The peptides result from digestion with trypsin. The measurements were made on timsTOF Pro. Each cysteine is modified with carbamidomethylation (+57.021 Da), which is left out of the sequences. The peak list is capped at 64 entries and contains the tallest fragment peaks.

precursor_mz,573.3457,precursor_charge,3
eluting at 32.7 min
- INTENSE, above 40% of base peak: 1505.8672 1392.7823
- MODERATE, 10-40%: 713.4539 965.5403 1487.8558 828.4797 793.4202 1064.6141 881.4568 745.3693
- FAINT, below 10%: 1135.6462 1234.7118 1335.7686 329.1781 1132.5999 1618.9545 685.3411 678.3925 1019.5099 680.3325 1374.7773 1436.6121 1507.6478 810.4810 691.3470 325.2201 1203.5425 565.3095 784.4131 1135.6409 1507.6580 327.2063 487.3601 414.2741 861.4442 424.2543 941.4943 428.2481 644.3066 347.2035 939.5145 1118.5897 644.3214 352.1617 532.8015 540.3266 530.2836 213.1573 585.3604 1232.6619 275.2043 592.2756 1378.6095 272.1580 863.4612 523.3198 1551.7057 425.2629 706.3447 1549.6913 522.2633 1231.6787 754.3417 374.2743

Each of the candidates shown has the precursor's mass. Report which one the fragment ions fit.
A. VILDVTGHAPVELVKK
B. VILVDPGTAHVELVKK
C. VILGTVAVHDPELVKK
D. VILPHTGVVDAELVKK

Answer: C

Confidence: confident
Matched peaks: 213.16 b(2), 272.16 int. LGT, 275.20 y(2), 352.16 int. VHD, 374.27 y(3), 487.36 y(4), 532.80 y(9)++, 713.45 y(6), 810.48 y(7)-H2O, 828.48 y(7), 965.54 y(8), 1064.61 y(9), 1135.65 y(10), 1231.68 b(12), 1234.71 y(11), 1335.77 y(12), 1374.78 y(13)-H2O, 1392.78 y(13), 1487.86 y(14)-H2O, 1505.87 y(14), 1618.95 y(15)